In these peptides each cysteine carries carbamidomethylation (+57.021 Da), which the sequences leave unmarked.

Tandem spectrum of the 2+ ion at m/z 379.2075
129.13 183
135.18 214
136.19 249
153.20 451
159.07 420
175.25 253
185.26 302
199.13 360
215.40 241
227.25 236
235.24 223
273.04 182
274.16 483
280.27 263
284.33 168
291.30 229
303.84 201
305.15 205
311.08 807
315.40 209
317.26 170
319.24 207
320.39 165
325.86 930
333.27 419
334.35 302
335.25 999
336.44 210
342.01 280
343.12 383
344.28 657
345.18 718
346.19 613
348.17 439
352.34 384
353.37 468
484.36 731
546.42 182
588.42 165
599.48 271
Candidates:
  TGDLSVR[+10.0083], probability 0.95
Molecular formula: C24[13C]6H54N6[15N]4O12
Mass error: -0.1 ppm
Share of listed intensity explained: 16%
Backbone bonds with an ion: 4 of 6
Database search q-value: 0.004
Taxon: Saccharomyces cerevisiae
Residues whose order the peaks leave open: T1-G2, L4-S5
Assignments: 185.26: y1 +R[+10.0083] | 284.33: y2 +V | 484.36: y4 +LS | 599.48: y5 +D | 159.07: b2 +TG | 274.16: b3 +D

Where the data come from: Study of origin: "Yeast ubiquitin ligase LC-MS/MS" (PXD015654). The sample comes from Saccharomyces cerevisiae. The study screens for substrates of the yeast ubiquitin ligase Hrt3 (F-box subunit of the SCF complex) by combining SILAC quantitative proteomics with Hrt3 overexpression and knockout. Light- and heavy-labelled cultures are mixed, and ubiquitin conjugates or total lysates are separated by SDS-PAGE into gel slices for LC-MS/MS. The protease used was trypsin. Instrument and fragmentation method: LTQ Orbitrap Velos, CID. Fragment m/z values are accurate only to about 0.5.